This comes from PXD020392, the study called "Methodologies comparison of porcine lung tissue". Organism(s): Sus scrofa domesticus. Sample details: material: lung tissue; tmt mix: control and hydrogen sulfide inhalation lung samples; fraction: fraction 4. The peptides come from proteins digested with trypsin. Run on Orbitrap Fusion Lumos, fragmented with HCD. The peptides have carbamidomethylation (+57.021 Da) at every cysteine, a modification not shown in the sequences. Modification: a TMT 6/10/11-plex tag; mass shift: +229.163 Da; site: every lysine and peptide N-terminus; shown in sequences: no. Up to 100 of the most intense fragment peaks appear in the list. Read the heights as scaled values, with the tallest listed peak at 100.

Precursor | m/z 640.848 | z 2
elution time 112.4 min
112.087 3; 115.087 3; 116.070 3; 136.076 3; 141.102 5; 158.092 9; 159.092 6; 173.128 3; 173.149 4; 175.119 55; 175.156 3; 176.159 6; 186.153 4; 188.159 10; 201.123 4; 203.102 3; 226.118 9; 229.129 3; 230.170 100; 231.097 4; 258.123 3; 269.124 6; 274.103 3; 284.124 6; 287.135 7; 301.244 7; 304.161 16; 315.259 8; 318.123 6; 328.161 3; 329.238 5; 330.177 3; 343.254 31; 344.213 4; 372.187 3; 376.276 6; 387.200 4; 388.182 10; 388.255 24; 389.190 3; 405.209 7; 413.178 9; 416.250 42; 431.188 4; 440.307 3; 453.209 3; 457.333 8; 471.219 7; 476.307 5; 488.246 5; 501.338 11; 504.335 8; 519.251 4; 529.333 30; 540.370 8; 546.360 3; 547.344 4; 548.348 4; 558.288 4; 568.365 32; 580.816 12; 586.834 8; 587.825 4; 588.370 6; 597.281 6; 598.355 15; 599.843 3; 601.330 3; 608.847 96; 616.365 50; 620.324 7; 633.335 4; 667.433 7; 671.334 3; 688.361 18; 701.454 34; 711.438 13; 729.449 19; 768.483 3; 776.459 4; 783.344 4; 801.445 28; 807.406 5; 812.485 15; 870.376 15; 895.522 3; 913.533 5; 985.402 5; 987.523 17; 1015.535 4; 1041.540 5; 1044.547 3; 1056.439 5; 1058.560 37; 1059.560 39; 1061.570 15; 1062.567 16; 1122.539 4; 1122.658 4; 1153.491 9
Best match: WISIM[Oxidation]TER - 0.99
Mods: oxidation on M5 | Matched intensity: 55% | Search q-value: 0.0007 | Precursor neutral mass: 1279.681 Da | Order not fixed by the main ion series: none
Peak identities:
ion	m/z
y1	175.119
y2	304.161
y3	405.209
b1	416.250
b2	529.333
b3	616.365
b4	729.449
y1-NH3	158.092
y2-NH3	287.135
y3-H2O	387.200
y3-NH3	388.182
y4-CH4SO	488.246
y5-CH4SO	601.330
y6-CH4SO	688.361
y7-CH4SO	801.445
b3-H2O	598.355
b4-H2O	711.438
b5-CH4SO	812.485
b6-CH4SO	913.533
a1	388.255
a2	501.338
a3	588.370
a4	701.454
prec-CH4SO++	608.847
imm R-NH3	112.087
imm W	159.092
cleaved tag	230.170